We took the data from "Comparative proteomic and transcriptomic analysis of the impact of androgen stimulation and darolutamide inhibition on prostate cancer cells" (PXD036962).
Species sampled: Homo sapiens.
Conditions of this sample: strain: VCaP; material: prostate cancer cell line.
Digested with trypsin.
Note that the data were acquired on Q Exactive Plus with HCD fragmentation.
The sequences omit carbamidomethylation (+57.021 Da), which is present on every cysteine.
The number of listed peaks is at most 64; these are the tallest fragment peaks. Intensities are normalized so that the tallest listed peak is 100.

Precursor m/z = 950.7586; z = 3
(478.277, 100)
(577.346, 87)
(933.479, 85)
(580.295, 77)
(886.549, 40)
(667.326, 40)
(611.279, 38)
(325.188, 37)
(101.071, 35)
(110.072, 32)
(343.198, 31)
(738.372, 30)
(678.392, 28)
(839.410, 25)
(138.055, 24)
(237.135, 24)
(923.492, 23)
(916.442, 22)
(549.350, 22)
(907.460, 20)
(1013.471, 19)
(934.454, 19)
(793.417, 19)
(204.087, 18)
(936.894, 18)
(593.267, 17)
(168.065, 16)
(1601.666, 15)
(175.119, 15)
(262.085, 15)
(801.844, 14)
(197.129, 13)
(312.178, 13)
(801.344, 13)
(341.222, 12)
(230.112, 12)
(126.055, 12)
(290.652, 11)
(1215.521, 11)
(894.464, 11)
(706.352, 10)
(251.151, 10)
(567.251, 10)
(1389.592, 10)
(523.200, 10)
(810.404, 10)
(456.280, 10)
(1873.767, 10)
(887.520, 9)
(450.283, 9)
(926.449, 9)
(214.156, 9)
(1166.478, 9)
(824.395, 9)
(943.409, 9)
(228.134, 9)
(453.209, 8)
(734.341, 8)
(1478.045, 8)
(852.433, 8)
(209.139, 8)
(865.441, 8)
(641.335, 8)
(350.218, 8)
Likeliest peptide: LTQINFNM(+15.99)PSSPDSSSDSSTASPGNHR 0.99
Modifications: oxidation on M8 | Formula: C115H180N36O47S | Theoretical neutral mass: 2849.2522 Da | Precursor error: +0.6 ppm | Protein: Ubiquitin carboxyl-terminal hydrolase 9Y (USP9Y, O00507) | Protein positions: 966-992 | Organism: Homo sapiens
Matched peaks: y1 at 175.12, y2 at 312.18, y5 at 580.30, y5 2+ at 290.65, y6 at 667.33, y7 at 738.37, y8 at 839.41, y9 at 926.45, y10 at 1013.47, y12 at 1215.52, y14 at 1389.59, y16 at 1601.67, y16 2+ at 801.34, y19 2+ at 936.89, b3 at 343.20, b4 at 456.28, b2-H2O at 197.13, b3-H2O at 325.19, internal-NFNM(+15.99) at 523.20, immonium Q at 101.07, immonium H at 110.07, y16 2+ 13C at 801.84